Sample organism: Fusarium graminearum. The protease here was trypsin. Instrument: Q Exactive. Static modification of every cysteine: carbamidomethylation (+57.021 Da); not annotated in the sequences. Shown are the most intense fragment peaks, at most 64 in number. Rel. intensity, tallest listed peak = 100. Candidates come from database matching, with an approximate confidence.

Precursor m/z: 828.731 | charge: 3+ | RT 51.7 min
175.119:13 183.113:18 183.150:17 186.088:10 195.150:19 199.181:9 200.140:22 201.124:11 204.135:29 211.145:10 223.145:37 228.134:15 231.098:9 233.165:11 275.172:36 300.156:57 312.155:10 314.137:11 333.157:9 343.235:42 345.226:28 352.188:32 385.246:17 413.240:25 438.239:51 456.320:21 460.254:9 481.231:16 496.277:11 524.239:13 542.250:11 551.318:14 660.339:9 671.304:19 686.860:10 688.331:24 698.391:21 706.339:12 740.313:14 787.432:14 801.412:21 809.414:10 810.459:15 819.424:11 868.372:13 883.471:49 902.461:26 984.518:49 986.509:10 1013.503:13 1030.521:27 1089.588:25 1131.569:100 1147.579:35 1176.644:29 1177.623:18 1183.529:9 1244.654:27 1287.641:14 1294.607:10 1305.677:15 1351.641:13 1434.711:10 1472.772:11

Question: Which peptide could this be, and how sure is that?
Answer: QVTETFIANEGM[Oxidation]YTGQFIYAGK (very strong)

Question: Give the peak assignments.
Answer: 438.24 [y4]; 984.52 [y9]; 883.47 [y8]; 275.17 [y3]; 1147.58 [y10]; 204.14 [y2]; 688.33 [b6-H2O]; 200.14 [a2]; 801.41 [b7-H2O]; 698.39 [y6]; 228.13 [b2]; 551.32 [y5]; 1287.64 [y12-CH4SO]; 1351.64 [y12]; 706.34 [b6]; 819.42 [b7]; 542.25 [b5-NH3]; 312.16 [b3-NH3]; 809.41 [y7-NH3]; 1294.61 [y11]; 986.51 [b9-H2O]; 333.16 [internal-GQF]